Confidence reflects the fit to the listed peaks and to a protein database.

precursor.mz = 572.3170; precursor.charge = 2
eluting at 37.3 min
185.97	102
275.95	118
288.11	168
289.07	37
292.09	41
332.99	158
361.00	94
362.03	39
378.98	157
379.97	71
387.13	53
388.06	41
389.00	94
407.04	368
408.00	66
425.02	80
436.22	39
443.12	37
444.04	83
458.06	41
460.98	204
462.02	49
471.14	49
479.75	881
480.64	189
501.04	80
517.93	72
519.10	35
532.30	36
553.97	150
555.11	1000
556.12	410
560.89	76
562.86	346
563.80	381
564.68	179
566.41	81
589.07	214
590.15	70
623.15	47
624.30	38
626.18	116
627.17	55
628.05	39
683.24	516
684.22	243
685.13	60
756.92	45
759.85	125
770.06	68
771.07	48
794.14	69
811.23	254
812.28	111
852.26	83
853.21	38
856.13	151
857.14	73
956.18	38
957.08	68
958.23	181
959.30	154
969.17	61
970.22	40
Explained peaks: 288.11 [y2 +IR] | 387.13 [y3 +V] | 458.06 [y4 +A] | 555.11 [y5 +P] | 626.18 [y6 +A] | 683.24 [y7 +G] | 811.23 [y8 +Q] | 958.23 [y9 +F] | 479.75 [y9²⁺] | 185.97 [b2 +GQ] | 332.99 [b3 +F] | 460.98 [b4 +Q] | 517.93 [b5 +G] | 589.07 [b6 +A] | 856.13 [b9 +PAV] | 969.17 [b10 +I] | 443.12 [b4-H2O] | 444.04 [b4-NH3] | 501.04 [b5-NH3] | 562.86 [prec-H2O²⁺] | 462.02 [b4+i] | 556.12 [y5+i] | 590.15 [b6+i] | 627.17 [y6+i] | 684.22 [y7+i] | 812.28 [y8+i] | 857.14 [b9+i] | 970.22 [b10+i]
Interpretation: GQFQGAPAVIR
Estimated confidence: 99%
Modified residues: none | Molecular formula: C51H82N16O14 | Precursor mass error: -0.2 ppm | Share of listed intensity explained: 63% | Bonds covered: 9 of 10 | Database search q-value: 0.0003 | Observed mass: 1142.619 Da | Order not fixed by the main ion series: G1-Q2

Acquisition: Digest: trypsin. For these spectra the fragmentation method was CID. Fragments were measured at unit resolution, so match them within 0.5 m/z.